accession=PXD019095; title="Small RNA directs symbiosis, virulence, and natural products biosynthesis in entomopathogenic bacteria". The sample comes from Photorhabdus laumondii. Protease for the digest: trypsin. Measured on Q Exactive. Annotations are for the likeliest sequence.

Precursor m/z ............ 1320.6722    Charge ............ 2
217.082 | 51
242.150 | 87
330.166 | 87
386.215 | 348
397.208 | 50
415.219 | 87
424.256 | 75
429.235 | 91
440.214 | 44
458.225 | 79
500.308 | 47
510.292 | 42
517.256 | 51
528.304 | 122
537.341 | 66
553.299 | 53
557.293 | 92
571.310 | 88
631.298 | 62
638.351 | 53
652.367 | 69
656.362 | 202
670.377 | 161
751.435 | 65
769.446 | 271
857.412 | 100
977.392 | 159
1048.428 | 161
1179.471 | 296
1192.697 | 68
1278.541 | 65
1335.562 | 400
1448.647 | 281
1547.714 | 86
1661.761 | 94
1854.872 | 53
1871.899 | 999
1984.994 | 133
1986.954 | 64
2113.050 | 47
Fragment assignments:
386.215 y4
517.256 y5
631.298 y6
977.392 y9
1048.428 y10
1179.471 y11
1278.541 y12
1335.562 y13
1448.647 y14
1547.714 y15
1661.761 y16
1871.899 y18
1984.994 y19
2113.050 y20
415.219 b4
528.304 b5
656.362 b6
769.446 b7
1192.697 b11
1854.872 y18-NH3
397.208 b4-H2O
510.292 b5-H2O
638.351 b6-H2O
751.435 b7-H2O
500.308 a5
217.082 int. SE
242.150 int. LQ
330.166 int. SEL
424.256 int. PLNV
429.235 int. VSEL
458.225 int. SELQ
537.341 int. PLNVI
Candidate: VVSELQLPLNVIGVMAGC[Carbamidomethyl]ENMPGGR
Est. probability: 99%
Mods: carbamidomethylation on C18
Molecular formula: C112H190N32O35S3
Explained intensity: 88%
Bond coverage: 15 of 24
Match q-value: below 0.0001
Source protein: Probable cytosol aminopeptidase (pepA, Q7MZ27)
Organism: Photorhabdus laumondii
Precursor neutral mass: 2639.330 Da
Order not shown by the fragments: V1-E4, P8-L9, G17-E19, P22-R25